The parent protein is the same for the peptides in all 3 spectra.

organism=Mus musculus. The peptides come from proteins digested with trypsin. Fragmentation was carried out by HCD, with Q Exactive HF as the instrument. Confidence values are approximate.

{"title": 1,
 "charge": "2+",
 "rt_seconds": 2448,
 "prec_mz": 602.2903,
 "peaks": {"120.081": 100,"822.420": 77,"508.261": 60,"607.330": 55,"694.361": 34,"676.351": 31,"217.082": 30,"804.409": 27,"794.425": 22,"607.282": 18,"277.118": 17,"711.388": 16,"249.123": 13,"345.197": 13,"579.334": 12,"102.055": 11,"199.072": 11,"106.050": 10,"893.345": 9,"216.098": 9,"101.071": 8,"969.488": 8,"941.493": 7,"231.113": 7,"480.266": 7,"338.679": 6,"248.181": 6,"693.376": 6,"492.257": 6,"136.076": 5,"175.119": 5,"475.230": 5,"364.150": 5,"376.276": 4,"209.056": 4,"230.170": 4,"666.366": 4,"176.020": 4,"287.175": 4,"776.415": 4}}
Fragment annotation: 101.071 [imm. Q], 102.055 [imm. E], 106.050 [y1], 120.081 [imm. F], 136.076 [imm. Y], 216.098 [int SQ], 217.082 [y2-18], 230.170 [tag ion], 249.123 [int FE-28], 277.118 [int FE], 345.197 [b1], 364.150 [y3-18], 480.266 [a2], 508.261 [b2], 579.334 [a3], 607.330 [b3], 666.366 [a4], 676.351 [b4-18], 694.361 [b4], 794.425 [a5], 804.409 [b5-18], 822.420 [b5], 941.493 [a6], 969.488 [b6]
Top hit: (+229.16)-DYVSQFES (prob. 99%)

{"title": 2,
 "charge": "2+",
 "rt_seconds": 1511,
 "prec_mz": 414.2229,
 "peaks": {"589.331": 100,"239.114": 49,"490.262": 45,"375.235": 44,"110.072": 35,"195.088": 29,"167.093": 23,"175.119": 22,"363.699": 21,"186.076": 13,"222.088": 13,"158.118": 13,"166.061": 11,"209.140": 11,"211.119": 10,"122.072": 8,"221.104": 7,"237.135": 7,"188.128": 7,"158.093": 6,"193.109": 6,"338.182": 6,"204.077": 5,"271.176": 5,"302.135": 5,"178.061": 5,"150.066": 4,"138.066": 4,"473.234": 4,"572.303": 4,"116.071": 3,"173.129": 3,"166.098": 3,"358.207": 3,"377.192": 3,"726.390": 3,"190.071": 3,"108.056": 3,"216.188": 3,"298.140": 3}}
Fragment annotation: 110.072 [imm. H], 158.093 [y1-17], 175.119 [y1], 209.140 [int HV-28], 211.119 [a2], 221.104 [b2-18], 237.135 [int HV], 239.114 [b2], 271.176 [y2-17], 302.135 [int VDS], 338.182 [b3], 358.207 [y3-17], 363.699 [y6^2], 375.235 [y3], 473.234 [y4-17], 490.262 [y4], 572.303 [y5-17], 589.331 [y5], 726.390 [y6]
Top hit: THVDSLR (prob. 99%)

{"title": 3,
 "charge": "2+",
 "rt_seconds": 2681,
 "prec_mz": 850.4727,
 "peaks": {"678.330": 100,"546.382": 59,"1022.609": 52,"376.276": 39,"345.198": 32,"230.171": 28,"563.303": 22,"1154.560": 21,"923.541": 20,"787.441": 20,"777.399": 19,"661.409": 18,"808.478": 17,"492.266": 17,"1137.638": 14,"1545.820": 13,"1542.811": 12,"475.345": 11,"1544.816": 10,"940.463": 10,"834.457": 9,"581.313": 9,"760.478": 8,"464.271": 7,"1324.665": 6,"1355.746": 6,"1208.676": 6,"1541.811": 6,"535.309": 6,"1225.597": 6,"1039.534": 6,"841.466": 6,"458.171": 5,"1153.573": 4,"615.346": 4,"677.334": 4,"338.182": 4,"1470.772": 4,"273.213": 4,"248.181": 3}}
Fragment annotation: 230.171 [tag ion], 345.198 [b1], 376.276 [y1], 464.271 [a2], 475.345 [y2], 492.266 [b2], 535.309 [a3], 546.382 [y3], 563.303 [b3], 661.409 [y4], 678.330 [b4], 760.478 [y5], 777.399 [b5], 841.466 [precursor-18^2], 923.541 [y6], 940.463 [b6], 1022.609 [y7], 1039.534 [b7], 1137.638 [y8], 1154.560 [b8], 1208.676 [y9], 1225.597 [b9], 1324.665 [b10], 1355.746 [y10]
Top hit: (+229.16)-DFAN(+0.98)VYVDAVK(+229.16) (prob. 99%)

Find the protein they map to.
Apolipoprotein A-I (Apoa1, Q00623).

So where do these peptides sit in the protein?
DFANVYVDAVK (36-46), DYVSQFES (51-58), THVDSLR (177-183).

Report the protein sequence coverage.
The peptides cover 26 of the 264 residues, i.e. 10%.